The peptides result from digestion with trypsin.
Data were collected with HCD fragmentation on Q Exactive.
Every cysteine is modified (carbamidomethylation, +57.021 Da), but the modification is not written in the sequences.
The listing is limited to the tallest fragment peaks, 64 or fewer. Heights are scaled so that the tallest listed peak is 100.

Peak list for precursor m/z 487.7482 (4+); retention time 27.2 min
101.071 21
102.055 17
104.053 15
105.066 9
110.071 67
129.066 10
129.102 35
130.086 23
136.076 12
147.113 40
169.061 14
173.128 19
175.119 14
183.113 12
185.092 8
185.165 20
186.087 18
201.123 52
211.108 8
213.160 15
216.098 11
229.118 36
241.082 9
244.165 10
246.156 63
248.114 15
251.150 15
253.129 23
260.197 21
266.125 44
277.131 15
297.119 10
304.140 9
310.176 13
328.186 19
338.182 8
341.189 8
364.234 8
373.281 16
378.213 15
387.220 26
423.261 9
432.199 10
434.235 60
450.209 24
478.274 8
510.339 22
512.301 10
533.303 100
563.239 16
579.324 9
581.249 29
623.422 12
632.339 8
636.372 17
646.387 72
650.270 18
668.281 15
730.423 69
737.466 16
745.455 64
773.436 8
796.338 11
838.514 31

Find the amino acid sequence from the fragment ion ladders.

The precursor's neutral mass is 1946.964 Da, given m/z 487.7482 and charge 4+.

y ions in order from the C-terminus, measured from water plus a proton (19.018):
y1 147.113: +128.095 = K
y2 260.197: +113.084 = L/I
y3 373.281: +113.084 = L/I
y4 510.339: +137.058 = H
y5 623.422: +113.083 = L/I
y6 737.466: +114.044 = N
y7 838.514: +101.048 = T
MH+ exceeds the last y ion by 1109.46, corresponding to an unresolved gap

From the N-terminus, the b series, with one proton (1.007) as its origin:
b? 129.066: +128.059 = a mass that would fit Q, or A + G
b? 266.125: +137.059 = H
b? 450.209: +184.084 = a mass that would fit P + S
b? 581.249: +131.040 = M
b? 668.281: +87.032 = S
b? 796.338: +128.057 = Q

Between the cleavages of b 796.338 and y 838.514, by the precursor mass: 314.13 = a mass that would fit Q + W

Result: (128.059 Da)H(184.084 Da)MSQ(314.13 Da)TNLHLLK, incomplete where a mass is shown. L = Leu or Ile.

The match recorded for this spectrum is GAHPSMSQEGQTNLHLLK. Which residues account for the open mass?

GA accounts for the 128.059 gap (calc. 128.059).
PS accounts for the 184.084 gap (calc. 184.085).
EGQ accounts for the 314.13 gap (calc. 314.123).
The whole peptide comes to 1946.963 Da, against 1946.964 measured.

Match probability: 0.99
Fragment assignments:
mz,ion
147.113,y1+
260.197,y2+
373.281,y3+
510.339,y4+
623.422,y5+
737.466,y6+
838.514,y7+
512.301,y9++
129.066,b2+
266.125,b3+
450.209,b5+
581.249,b6+
668.281,b7+
796.338,b8+
129.102,y1-H2O+
130.086,y1-NH3+
632.339,y11-NH3++
248.114,b3-H2O+
432.199,b5-H2O+
563.239,b6-H2O+
650.270,b7-H2O+
101.071,a2+
364.234,internal LHL
478.274,internal NLHL
102.055,imm E
104.053,imm M
110.071,imm H